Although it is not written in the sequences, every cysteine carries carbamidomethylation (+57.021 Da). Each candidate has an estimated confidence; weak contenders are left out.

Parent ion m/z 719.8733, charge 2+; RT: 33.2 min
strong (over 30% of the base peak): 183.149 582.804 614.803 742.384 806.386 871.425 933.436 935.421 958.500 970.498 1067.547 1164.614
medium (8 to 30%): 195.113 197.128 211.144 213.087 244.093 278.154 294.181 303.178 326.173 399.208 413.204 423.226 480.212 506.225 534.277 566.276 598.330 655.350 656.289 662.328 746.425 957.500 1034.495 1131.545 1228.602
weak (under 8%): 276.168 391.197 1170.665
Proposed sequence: PLPPVESGPAAM(+15.99)TR [0.99]
Chemical formula: C62H103N17O20S | Calculated monoisotopic mass: 1437.7286 Da | Explained intensity: 72% | Species: Leishmania mexicana | Neutral mass: 1437.732 Da | Order not fixed by the main ion series: P1-L2, S7-G8, P9-M12, T13-R14
Assignments:
y12-CH4SO++	582.804
y12++	614.803
y11-CH4SO+	1067.547
y9-CH4SO+	871.425
y8-CH4SO+	742.384
y9+	935.421
y8+	806.386
y10-CH4SO+	970.498
a2+	183.149
y11+	1131.545
b2+	211.144
PVE internal	326.173
PPVE internal	423.226
y10+	1034.495
y7-CH4SO+	655.350
y11++	566.276
y6+	662.328
PPV internal	294.181
y6-CH4SO+	598.330
y11-CH4SO++	534.277
y12+	1228.602
PVES internal	413.204
y2+	276.168
Probable co-eluting peptide: KFDDPDLQSDMK, charge 2, m/z 719.83; its peaks: y2+ 278.154, b3+ 391.197, y4+ 480.212, b4+ 506.225, y8+ 933.436

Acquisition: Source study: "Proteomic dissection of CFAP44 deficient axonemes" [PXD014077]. The sample was prepared from Leishmania mexicana MHOM/GT/2001/U1103. Experimental condition: strain: MHOM/GT/2001/U1103 Cas9 T7; material: flagellar skeletons (axonemes) of promastigotes; genotype: parental (Cas9 T7); extract: detergent- and salt-insoluble flagellar skeleton fraction. Digestion was done with trypsin. Recorded with HCD fragmentation (instrument: Q Exactive).